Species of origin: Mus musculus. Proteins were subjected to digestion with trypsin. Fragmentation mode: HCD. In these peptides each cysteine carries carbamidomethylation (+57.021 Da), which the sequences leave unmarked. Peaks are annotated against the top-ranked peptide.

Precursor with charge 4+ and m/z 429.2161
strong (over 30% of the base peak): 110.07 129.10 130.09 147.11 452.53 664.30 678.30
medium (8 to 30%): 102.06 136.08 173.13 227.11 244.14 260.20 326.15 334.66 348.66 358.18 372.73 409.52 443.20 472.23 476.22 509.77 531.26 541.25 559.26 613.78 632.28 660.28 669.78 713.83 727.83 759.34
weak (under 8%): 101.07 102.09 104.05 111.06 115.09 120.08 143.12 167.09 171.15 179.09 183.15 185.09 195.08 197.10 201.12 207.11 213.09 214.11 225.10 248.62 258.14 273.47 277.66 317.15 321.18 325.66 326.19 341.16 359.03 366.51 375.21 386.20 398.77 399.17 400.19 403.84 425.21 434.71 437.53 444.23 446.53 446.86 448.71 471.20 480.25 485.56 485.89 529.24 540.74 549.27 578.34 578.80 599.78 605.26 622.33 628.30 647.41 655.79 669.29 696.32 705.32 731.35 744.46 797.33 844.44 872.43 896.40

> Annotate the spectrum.
147.11 y1 +K; 260.20 y2 +I; 509.77 y8²⁺; 244.14 b2 +SR; 358.18 b3 +N; 472.23 b4 +N; 559.26 b5 +S; 696.32 b6 +H; 348.66 b6²⁺; 471.20 b8²⁺ +MN; 366.51 b9³⁺ +R; 613.78 b10²⁺ +E; 409.52 b10³⁺; 678.30 b11²⁺ +E; 452.53 b11³⁺; 727.83 b12²⁺ +V; 485.56 b12³⁺; 129.10 y1-H2O; 130.09 y1-NH3; 227.11 b2-NH3; 341.16 b3-NH3; 541.25 b5-H2O; 540.74 b9-NH3²⁺; 605.26 b10-NH3²⁺; 669.29 b11-H2O²⁺; 669.78 b11-NH3²⁺; 444.23 a4; 531.26 a5; 197.10 int SH-CO; 225.10 int SH; 529.24 int NREE; 102.06 imm E; 104.05 imm M; 110.07 imm H; 485.89 b12³⁺ 13C

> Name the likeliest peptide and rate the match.
SRNNSHMNREEVIK [99%]

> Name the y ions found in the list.
y1, y2 and y8.

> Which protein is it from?
THUMP domain-containing protein 1 (Thumpd1, Q99J36), residues 202 to 215.

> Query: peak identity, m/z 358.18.
m/z 358.18: b3, the first 3 residues (SRN), charge 1+.